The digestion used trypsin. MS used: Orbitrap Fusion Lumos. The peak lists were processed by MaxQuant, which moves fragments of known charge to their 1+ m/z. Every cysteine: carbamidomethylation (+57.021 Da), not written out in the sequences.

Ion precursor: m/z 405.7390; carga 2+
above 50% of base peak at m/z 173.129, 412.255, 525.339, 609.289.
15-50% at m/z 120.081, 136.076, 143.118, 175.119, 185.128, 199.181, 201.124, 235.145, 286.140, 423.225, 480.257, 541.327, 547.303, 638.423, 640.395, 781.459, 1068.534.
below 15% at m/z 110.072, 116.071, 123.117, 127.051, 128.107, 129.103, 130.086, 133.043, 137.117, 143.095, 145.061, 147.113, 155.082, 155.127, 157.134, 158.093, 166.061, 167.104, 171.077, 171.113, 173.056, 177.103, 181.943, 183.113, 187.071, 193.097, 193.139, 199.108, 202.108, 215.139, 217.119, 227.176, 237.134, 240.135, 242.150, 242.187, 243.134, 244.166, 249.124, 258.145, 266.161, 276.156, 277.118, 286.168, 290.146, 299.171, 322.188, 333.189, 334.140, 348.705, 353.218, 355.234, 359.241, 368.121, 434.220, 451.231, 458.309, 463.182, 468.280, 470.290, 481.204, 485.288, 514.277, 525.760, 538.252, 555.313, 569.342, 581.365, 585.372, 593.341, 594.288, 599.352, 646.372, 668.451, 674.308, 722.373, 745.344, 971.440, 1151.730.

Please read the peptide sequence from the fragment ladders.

Given a precursor m/z of 405.7390 and a charge of 2+, the neutral mass equals 809.463 Da.

y series, reading in from the C-terminus, initial value water plus a proton (19.018):
y1 185.128: +166.110 = R(+10.01)
y2 299.171: +114.043 = N
y3 412.255: +113.084 = L/I
y4 525.339: +113.084 = L/I
y5 638.423: +113.084 = L/I
Mass difference, last y ion to MH+: 172.05 = maybe D + G; order not shown

b series read N-terminus first; origin at a proton (1.007):
b2 173.056: +172.049 = maybe D + G; order not shown
b3 286.140: +113.084 = L/I

These steps get as far as [gap 172.049]LLLNR(+10), leaving the gaps open. L stands for leucine or isoleucine, which have the same mass.

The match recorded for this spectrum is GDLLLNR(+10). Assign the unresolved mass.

172.049: GD, 172.048 by calculation
Calculated mass 809.463 Da; observed 809.463 Da.

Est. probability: 98%
Marked peaks:
- 412.255: y3
- 525.339: y4
- 638.423: y5
- 185.128: y1
- 286.140: b3
- 299.171: y2
- 258.145: a3
- 173.056: b2
- 145.061: a2